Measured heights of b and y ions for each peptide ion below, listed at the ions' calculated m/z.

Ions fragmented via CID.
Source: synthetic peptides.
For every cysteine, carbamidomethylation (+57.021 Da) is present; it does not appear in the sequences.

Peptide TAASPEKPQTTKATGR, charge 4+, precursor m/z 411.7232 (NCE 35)
173.092	6	b2+
438.577	23	y12+++
467.588	21	y13+++
480.267	2	y9++
491.267	100	y14+++
514.946	13	y15+++
657.362	4	y12++

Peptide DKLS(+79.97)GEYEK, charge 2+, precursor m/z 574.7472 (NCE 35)
244.129	16	b2+
276.155	4	y2+
313.145	2	y5++
357.213	15	b3+
437.173	1	b7++
439.219	22	y3+
453.186	2	y7++
501.694	1	b8++
517.234	100	y8++
524.212	6	b4+
625.283	32	y5+
710.276	6	b6+
792.281	23	y6+
873.339	3	b7+
905.365	19	y7+
1002.382	9	b8+

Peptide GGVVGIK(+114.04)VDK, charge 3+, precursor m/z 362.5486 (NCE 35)
115.050	2	b2+
147.113	5	y1+
214.119	17	b3+
262.140	9	y2+
302.177	20	y4++
313.187	12	b4+
370.208	2	b5+
387.229	72	y6++
412.753	2	b8++
436.764	100	y7++
470.267	2	b9++
483.293	5	b6+
486.298	28	y8++
514.809	3	y9++
603.346	6	y4+
773.452	3	y6+

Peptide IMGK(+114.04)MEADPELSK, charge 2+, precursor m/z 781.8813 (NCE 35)
234.145	3	y2+
347.229	6	y3+
444.719	1	y8++
476.271	1	y4+
544.291	19	b4+
573.324	100	y5+
631.308	13	y10++
659.819	37	y11++
675.332	14	b5+
688.351	18	y6+
725.339	34	y12++
759.388	21	y7+
804.374	9	b6+
875.411	11	b7+
888.431	25	y8+
990.438	48	b8+
1019.471	48	y9+
1216.534	4	b10+
1261.609	1	y10+
1318.631	9	y11+
1329.618	8	b11+
1416.650	3	b12+

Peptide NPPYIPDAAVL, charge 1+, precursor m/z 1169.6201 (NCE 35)
472.219	3	b4+
585.303	68	b5+
682.356	3	b6+
698.408	10	y7+
797.383	8	b7+
868.420	16	b8+
939.457	40	b9+
958.524	36	y9+
1038.526	77	b10+
1055.577	100	y10+

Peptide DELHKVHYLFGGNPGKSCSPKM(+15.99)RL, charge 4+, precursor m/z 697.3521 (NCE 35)
245.077	5	b2+
358.161	1	b3+
393.871	2	y10+++
426.222	2	y11+++
430.225	7	b7++
435.238	1	y3+
454.228	4	y7++
464.236	1	y12+++
483.243	1	y13+++
495.220	7	b4+
497.744	8	y8++
502.250	7	y14+++
504.253	2	b13+++
511.756	24	b8++
551.273	7	y15+++
561.792	4	y9++
563.333	2	y4+
568.298	35	b9++
588.968	4	y16+++
590.302	4	y10++
598.309	2	b16+++
623.315	11	b5+
627.320	2	b17+++
638.829	49	y11++
641.833	19	b10++
643.322	14	y17+++
660.386	11	y5+
670.343	11	b11++
680.663	6	b18+++
689.008	16	y18+++
722.383	16	b6+
724.361	9	y13++
747.418	6	y6+
752.872	53	y14++
755.875	19	b13++
764.729	20	y20+++
784.723	1	b21+++
804.402	5	b14++
810.416	33	y21+++
826.406	100	y15++
832.913	11	b15++
833.735	7	b22+++
848.111	6	y22+++
859.442	9	b7+
882.948	34	y16++
891.125	2	y23+++
896.960	4	b16++
907.449	4	y7+
964.479	16	y17++
994.481	7	y8+
1022.505	2	b8+
1033.009	4	y18++
1082.543	2	y19++
1135.589	2	b9+
1276.650	1	y11+

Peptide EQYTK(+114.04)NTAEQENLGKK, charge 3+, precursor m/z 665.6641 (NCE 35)
223.160	1	y4++
258.108	3	b2+
332.229	2	y3+
344.703	2	y6++
408.732	4	y7++
445.313	1	y4+
473.254	3	y8++
508.772	7	y9++
525.746	5	b8++
559.356	11	y5+
616.318	43	y11++
654.297	100	b10++
688.399	4	y6+
737.386	34	y12++
787.910	51	y13++
816.457	4	y7+
860.892	4	b14++
869.442	22	y14++
878.400	2	b6+
924.940	4	b15++
933.471	2	y15++
945.500	5	y8+
1016.537	2	y9+

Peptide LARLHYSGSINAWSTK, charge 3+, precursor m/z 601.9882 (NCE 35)
248.160	6	y2+
296.190	19	b5++
296.658	6	y5++
335.193	13	y3+
341.230	10	b3+
377.722	85	b6++
410.222	4	y7++
421.238	88	b7++
449.748	26	b8++
454.314	9	b4+
493.264	46	b9++
521.272	25	y4+
525.764	3	y10++
549.806	26	b10++
591.373	100	b5+
592.309	81	y5+
606.828	6	b11++
642.346	39	b12++
675.826	7	y12++
706.352	85	y6+
732.367	3	y13++
735.386	16	b13++
754.436	12	b6+
778.902	10	b14++
810.418	6	y14++
819.436	26	y7+
829.426	6	b15++
841.468	3	b7+
845.937	10	y15++
898.489	4	b8+
906.468	14	y8+
963.489	65	y9+
985.521	4	b9+
1050.521	55	y10+
1213.585	7	y11+